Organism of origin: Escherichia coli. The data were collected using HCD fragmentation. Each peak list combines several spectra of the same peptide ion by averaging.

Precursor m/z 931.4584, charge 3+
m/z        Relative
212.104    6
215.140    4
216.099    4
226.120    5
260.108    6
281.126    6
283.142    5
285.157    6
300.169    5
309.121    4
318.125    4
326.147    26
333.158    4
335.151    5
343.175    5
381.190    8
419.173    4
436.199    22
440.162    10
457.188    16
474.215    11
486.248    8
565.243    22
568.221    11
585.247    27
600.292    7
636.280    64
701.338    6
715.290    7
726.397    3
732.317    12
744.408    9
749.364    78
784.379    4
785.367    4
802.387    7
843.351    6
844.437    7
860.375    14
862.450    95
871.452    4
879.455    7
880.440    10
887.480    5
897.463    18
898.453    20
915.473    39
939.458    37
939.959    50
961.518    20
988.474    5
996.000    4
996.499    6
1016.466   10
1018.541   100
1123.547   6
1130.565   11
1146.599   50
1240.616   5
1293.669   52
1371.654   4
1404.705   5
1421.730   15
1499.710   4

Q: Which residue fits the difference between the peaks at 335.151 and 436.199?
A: Gap: 101.048 | Match: threonine (T) | Residue mass: 101.048

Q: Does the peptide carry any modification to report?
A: Yes, it is modified: carbamidomethylation on C24.

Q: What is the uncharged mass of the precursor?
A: In daltons, 2791.353, from (m/z − 1.00728) × 3.

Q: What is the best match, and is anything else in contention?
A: GNKWNTTLPGGNMQFQGVIIAETC(+57.02)R (99%)

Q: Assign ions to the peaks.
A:
ion	m/z
y2	335.151
y3	436.199
y4	565.243
y5	636.280
y6	749.364
y7	862.450
y8	961.518
y9	1018.541
y10	1146.599
y11	1293.669
y12	1421.730
y17(2+)	939.458
y18(2+)	996.000
b3	300.169
b4	486.248
b5	600.292
b6	701.338
b7	802.387
b8	915.473
b12	1240.616
b13	1371.654
b14	1499.710
y2-17	318.125
y3-17	419.173
y7-18	844.437
y12-17	1404.705
b3-17	283.142
b7-18	784.379
b7-17	785.367
b8-18	897.463
b8-17	898.453
a8	887.480
internal PGG	212.104
internal TL	215.140
internal NT	216.099
internal MQ	260.108
internal QGV	285.157
internal PGGN	326.147
internal FQG	333.158
internal PGGNM	457.188
internal PGGNMQ	585.247
y17(2+) isotope	939.959
y18(2+) isotope	996.499

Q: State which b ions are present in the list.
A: b3, b4, b5, b6, b7, b8, b12, b13 and b14.

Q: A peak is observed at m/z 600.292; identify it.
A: Ion: b5. m/z: 600.292. Corresponds to the first 5 residues (GNKWN), charge 1+.

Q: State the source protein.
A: Fimbrin-like protein FimI (fimI, P39264), residues 20 to 44.